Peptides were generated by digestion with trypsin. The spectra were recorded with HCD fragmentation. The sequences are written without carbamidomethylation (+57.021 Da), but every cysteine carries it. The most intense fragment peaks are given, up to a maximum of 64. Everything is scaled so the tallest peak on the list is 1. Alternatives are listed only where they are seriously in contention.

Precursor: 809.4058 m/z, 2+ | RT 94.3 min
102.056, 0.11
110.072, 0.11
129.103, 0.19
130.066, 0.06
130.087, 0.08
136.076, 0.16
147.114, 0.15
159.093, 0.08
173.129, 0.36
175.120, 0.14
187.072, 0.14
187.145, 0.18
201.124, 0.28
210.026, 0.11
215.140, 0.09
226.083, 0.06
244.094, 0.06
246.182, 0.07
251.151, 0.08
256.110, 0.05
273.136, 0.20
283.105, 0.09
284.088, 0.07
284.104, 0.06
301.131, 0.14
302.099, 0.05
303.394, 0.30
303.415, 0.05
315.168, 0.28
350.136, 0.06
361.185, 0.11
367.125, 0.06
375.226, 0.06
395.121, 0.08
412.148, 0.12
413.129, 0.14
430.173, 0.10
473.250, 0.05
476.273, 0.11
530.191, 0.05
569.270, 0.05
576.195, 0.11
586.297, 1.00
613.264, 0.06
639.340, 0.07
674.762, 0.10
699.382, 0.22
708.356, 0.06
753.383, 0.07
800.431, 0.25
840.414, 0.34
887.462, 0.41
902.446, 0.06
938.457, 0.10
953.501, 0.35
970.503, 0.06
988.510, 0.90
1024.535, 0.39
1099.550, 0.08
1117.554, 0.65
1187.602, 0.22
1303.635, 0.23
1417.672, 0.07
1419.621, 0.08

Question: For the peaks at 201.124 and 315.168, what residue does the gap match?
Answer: The gap equals 114.044 and corresponds to asparagine (N), which has a residue mass of 114.043.

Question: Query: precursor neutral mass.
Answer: 1616.797 Da. Working: subtract the proton mass 1.00728 from the m/z, then multiply by 2.

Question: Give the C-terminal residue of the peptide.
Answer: Arginine (R).

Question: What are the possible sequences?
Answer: SLNWETSTLPQGER, high, 90%

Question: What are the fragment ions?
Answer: 175.120 [y1], 361.185 [y3], 586.297 [y5], 699.382 [y6], 800.431 [y7], 887.462 [y8], 988.510 [y9], 1117.554 [y10], 1303.635 [y11], 1417.672 [y12], 201.124 [b2], 315.168 [b3], 569.270 [y5-NH3], 970.503 [y9-H2O], 1099.550 [y10-H2O], 613.264 [b5-NH3], 173.129 [a2], 187.072 [GE internal], 187.145 [TL-CO internal], 215.140 [TL internal], 273.136 [NW-CO internal], 301.131 [NW internal], 430.173 [NWE internal], 102.056 [imm. E], 159.093 [imm. W]
Further peaks fit a co-eluting peptide: ENGEYALSNYTEVK (2+, m/z 808.88): 147.114 [y1], 244.094 [b2], 246.182 [y2], 375.226 [y3], 476.273 [y4], 639.340 [y5], 753.383 [y6], 840.414 [y7], 953.501 [y8], 1024.535 [y9], 1187.602 [y10]